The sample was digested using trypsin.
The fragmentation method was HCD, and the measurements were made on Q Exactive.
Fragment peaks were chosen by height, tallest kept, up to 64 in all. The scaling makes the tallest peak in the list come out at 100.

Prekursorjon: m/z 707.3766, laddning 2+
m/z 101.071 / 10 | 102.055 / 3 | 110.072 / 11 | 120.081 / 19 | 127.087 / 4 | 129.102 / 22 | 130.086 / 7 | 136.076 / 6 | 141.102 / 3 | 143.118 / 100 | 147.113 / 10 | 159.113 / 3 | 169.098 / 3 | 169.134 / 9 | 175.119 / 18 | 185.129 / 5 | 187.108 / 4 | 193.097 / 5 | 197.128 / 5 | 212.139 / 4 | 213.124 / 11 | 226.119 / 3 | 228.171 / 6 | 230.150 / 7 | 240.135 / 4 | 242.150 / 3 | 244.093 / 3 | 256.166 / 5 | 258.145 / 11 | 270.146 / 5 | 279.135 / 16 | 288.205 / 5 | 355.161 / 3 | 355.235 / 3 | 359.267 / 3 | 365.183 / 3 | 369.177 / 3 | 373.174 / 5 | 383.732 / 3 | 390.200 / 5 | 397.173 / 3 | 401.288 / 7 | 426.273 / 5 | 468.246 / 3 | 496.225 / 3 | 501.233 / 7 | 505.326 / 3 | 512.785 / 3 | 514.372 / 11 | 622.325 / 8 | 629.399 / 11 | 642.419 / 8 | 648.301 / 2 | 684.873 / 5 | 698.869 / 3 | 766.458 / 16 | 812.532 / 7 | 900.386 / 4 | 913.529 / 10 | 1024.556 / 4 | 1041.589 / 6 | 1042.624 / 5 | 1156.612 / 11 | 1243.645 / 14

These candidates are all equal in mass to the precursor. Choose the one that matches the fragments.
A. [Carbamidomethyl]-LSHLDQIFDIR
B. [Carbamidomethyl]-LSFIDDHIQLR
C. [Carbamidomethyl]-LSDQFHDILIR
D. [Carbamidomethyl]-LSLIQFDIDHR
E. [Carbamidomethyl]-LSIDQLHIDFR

Answer: C ([Carbamidomethyl]-LSDQFHDILIR). Matched b and y ion counts: 6 for A, 6 for B, 17 for C, 5 for D and 5 for E.

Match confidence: 90%
Matched peaks:
- a1, 143.118
- F immonium, 120.081
- y1, 175.119
- y6, 766.458
- y10, 1243.645
- H immonium, 110.072
- b2, 258.145
- y9, 1156.612
- y5, 629.399
- y4, 514.372
- y7, 913.529
- Q immonium, 101.071
- y10^2+, 622.325
- y3, 401.288
- a2, 230.150
- b4, 501.233
- y8, 1041.589
- y2, 288.205
- b3, 373.174
- b7, 900.386
- b2-H2O, 240.135
- y8-NH3, 1024.556
- y8-NH3^2+, 512.785
- y6^2+, 383.732
- b3-H2O, 355.161
- int(DQ), 244.093
- p-NH3^2+, 698.869
- b5, 648.301